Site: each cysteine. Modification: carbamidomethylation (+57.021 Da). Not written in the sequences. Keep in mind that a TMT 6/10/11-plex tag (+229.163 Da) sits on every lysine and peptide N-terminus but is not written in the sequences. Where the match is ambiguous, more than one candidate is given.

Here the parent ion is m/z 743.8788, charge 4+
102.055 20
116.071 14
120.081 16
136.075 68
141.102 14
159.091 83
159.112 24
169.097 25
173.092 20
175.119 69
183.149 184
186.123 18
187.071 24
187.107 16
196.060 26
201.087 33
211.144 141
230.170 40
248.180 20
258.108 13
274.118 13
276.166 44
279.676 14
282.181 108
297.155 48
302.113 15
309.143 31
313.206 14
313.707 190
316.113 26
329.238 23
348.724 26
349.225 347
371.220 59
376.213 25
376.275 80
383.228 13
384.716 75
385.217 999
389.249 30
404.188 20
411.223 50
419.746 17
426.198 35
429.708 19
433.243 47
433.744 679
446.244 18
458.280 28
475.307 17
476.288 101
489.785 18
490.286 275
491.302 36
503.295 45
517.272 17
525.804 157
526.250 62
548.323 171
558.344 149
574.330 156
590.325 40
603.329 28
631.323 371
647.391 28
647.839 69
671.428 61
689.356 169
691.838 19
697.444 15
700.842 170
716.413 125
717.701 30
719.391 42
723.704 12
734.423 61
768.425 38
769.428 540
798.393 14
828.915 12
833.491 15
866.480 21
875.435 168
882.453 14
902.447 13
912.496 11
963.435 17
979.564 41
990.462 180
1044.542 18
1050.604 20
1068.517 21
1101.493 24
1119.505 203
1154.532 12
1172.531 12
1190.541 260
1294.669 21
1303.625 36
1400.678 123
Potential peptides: {"SEGQIPAQEFTDAEGNLTVSVGDK, carrying a sodium ion in place of a proton (+21.982 Da) at an undetermined site": "40%"}
Fragment annotation:
* 376.275 = y1
* 491.302 = y2
* 548.323 = y3
* 647.391 = y4
* 734.423 = y5
* 833.491 = y6
* 828.915 = y14^2
* 902.447 = y15^2
* 446.244 = b2
* 631.323 = b4
* 912.496 = b7
* 716.413 = y5-H2O
* 1400.678 = b11-NH3
* 603.329 = a4
* 102.055 = immonium E
* 120.081 = immonium F
* 230.170 = cleaved tag

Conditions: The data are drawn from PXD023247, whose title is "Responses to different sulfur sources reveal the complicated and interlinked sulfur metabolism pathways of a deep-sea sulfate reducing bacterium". The origin of the sample is Oceanidesulfovibrio marinus. Sample details: run type: fraction series; strain: CS1; material: cells. The digest was prepared with trypsin. The fragmentation method was HCD, and the measurements were made on Q Exactive Plus.